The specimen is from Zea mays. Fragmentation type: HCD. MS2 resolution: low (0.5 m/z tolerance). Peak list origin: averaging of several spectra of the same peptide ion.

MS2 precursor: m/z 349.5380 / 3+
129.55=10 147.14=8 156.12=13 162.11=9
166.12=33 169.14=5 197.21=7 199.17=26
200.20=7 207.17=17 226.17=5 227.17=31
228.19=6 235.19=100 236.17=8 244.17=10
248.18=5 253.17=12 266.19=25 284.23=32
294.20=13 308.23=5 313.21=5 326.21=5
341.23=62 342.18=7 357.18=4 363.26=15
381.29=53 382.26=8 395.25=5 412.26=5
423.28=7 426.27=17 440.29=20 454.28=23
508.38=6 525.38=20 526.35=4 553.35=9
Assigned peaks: {"y1 +K": 147.14, "y2 +H": 284.23, "y3 +P": 381.29, "b2 +VP": 197.21, "b3 +E": 326.21, "b4 +N": 440.29, "b5 +L": 553.35, "y2-H2O": 266.19, "y3-H2O": 363.26, "b3-H2O": 308.23, "b4-NH3": 423.28, "a2": 169.14}
Sequence: VPENLIPHK 0.99
PTMs: none
Chemical formula: C48H79N13O13
Calculated monoisotopic mass: 1045.5920 Da
Share of listed intensity explained: 29%
Bond coverage: 7 of 8
From protein: Glucose-6-phosphate isomerase, cytosolic (PHI1, P49105)
Residues: 455-463
Organism: Zea mays
Order not fixed by the main ion series: V1-P2